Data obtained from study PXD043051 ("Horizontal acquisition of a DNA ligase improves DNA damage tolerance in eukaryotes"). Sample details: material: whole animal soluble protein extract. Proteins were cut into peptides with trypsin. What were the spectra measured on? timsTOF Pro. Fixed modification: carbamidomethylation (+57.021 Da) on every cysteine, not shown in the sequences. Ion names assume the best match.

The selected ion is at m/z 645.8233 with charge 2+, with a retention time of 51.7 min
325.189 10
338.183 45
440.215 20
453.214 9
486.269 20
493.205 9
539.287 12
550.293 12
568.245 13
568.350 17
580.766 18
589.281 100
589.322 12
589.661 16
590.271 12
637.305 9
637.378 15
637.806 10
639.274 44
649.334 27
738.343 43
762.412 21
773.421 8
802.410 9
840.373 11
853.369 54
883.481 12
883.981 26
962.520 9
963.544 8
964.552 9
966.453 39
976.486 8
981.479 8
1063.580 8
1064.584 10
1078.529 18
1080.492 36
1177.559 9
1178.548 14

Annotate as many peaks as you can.
ion	m/z
b3	325.189
y2	338.183
internal-PNLD	440.215
y3	453.214
internal-PNLDV	539.287
y4	568.245
y10-NH3²⁺	580.766
y10²⁺	589.281
precursor-NH3²⁺	637.305
precursor-NH3²⁺ 13C	637.806
y5	639.274
y6	738.343
y7	853.369
y8	966.453
y9	1080.492
y10	1177.559

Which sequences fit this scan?
IPNLDVADDYR
How sure: 99%
Competing matches: nothing close

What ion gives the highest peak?
The ion y10²⁺ gives the peak at m/z 589.281; it corresponds to the last 10 residues (PNLDVADDYR), charge 2+.

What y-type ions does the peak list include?
y2, y3, y4, y5, y6, y7, y8, y9 and y10.

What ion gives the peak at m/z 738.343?
m/z 738.343 is y6: the last 6 residues (VADDYR), charge 1+.

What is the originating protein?
VWFA domain-containing protein (EDS130_LOCUS17005, A0A814JU91, Adineta ricciae), residues 501 to 511 (not unique: other genes encoding it, 10).